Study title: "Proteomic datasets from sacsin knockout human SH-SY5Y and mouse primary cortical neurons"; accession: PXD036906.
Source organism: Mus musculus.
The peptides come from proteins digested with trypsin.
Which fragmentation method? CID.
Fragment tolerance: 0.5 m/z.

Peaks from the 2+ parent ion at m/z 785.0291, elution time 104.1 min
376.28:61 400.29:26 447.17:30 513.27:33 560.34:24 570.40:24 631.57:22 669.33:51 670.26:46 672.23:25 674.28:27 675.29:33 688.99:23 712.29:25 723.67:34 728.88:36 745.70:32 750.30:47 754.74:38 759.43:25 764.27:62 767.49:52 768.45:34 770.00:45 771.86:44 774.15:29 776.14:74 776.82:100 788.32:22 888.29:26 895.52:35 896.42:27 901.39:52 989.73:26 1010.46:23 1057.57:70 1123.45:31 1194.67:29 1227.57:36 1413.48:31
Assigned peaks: {"y1": 376.28, "y2": 447.17, "y3": 560.34, "y4": 674.28, "b2": 400.29, "b3": 513.27, "b4": 570.40, "b5": 669.33, "b7": 895.52, "precursor-H2O^2": 776.14}
Peptide call: [TMT6plex]-IGLGVILNLAK[TMT6plex] (99%)
Mods: a TMT 6/10/11-plex tag on the N-terminus and a TMT 6/10/11-plex tag on K11
Mass error: +0.4 ppm
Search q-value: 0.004
Precursor neutral mass: 1568.044 Da
Residues the ladder does not order: I1-G2